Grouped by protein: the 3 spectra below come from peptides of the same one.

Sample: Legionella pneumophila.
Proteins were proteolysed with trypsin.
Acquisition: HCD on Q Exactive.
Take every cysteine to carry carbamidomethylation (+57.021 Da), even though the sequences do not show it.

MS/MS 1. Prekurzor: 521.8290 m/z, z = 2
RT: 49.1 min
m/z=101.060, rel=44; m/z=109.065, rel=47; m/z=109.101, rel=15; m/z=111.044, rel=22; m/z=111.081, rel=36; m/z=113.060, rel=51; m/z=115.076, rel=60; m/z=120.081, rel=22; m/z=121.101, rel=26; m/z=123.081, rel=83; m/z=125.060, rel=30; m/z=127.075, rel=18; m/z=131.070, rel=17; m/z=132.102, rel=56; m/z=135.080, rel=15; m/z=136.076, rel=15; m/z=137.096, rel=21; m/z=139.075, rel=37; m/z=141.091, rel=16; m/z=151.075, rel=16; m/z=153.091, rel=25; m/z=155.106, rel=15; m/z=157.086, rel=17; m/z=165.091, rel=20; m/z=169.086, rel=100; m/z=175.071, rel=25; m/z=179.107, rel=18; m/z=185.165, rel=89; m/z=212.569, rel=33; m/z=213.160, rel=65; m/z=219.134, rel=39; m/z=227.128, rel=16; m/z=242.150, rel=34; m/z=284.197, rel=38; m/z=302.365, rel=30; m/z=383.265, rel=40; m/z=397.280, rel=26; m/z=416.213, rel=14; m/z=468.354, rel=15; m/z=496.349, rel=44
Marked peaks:
* 132.102 = y1 +L
* 219.134 = y2 +S
* 213.160 = b2 +IV
* 383.265 = b4 +LG
* 496.349 = b5 +I
* 416.213 = y4-H2O
* 185.165 = a2
* 468.354 = a5
* 284.197 = int(LGI)
* 397.280 = int(LGII)
Plausible peptides:
1) IVLGIIQSSL - very strong

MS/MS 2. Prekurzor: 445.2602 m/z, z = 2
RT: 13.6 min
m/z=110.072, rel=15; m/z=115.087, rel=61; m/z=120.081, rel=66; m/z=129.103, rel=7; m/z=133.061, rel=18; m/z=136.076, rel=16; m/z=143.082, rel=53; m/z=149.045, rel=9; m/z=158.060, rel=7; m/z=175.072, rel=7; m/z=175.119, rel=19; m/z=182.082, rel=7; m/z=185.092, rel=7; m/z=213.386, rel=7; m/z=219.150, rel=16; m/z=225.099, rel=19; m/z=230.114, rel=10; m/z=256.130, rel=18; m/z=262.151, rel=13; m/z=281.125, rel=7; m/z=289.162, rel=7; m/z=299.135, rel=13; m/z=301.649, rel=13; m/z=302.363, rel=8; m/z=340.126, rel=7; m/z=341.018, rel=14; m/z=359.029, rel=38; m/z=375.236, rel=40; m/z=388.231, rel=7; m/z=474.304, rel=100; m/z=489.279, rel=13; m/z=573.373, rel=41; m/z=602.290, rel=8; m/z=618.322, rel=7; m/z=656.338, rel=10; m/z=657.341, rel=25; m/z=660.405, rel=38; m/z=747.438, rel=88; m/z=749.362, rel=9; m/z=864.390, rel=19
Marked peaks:
* 175.119 = y1 +R
* 262.151 = y2 +S
* 375.236 = y3 +I
* 474.304 = y4 +V
* 573.373 = y5 +V
* 660.405 = y6 +S
* 747.438 = y7 +S
* 143.082 = b2 +AA
* 230.114 = b3 +S
* 299.135 = b4-H2O
* 115.087 = a2
* 175.072 = int(SS)
Plausible peptides:
1) AASSVVISR - very strong

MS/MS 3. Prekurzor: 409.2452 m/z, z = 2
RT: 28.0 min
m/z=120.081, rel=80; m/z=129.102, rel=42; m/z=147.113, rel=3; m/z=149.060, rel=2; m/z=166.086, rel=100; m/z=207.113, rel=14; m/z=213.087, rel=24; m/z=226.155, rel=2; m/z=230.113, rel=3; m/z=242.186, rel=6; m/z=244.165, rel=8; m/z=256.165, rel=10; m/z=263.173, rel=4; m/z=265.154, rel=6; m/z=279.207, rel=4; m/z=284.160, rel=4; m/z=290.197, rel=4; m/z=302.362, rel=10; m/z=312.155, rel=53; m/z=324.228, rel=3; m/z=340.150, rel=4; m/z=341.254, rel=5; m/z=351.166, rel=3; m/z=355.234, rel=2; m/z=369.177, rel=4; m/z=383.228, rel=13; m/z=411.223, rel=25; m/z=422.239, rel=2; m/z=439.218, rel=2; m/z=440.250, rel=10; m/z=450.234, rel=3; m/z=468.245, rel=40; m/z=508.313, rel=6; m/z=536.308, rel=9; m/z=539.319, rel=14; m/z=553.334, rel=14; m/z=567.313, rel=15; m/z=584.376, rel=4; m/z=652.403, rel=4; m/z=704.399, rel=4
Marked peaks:
* 166.086 = y1 +F
* 265.154 = y2 +V
* 704.399 = y6
* 242.186 = b2 +IK
* 553.334 = b5 +PDV
* 652.403 = b6 +V
* 536.308 = b5-NH3
* 312.155 = int(PDV)
* 411.223 = int(PDVV)
* 440.250 = int(KPDV)
* 120.081 = Imm-F
Plausible peptides:
1) IKPDVVF - strong

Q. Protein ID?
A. UDP-N-acetylglucosamine--N-acetylmuramyl-(pentapeptide) pyrophosphoryl-undecaprenol N-acetylglucosamine transferase (murG, Q5ZXC4).

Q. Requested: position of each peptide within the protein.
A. IVLGIIQSSL (77-86), IKPDVVF (91-97), AASSVVISR (253-261).

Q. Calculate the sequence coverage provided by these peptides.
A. 26 of its 363 residues (7%).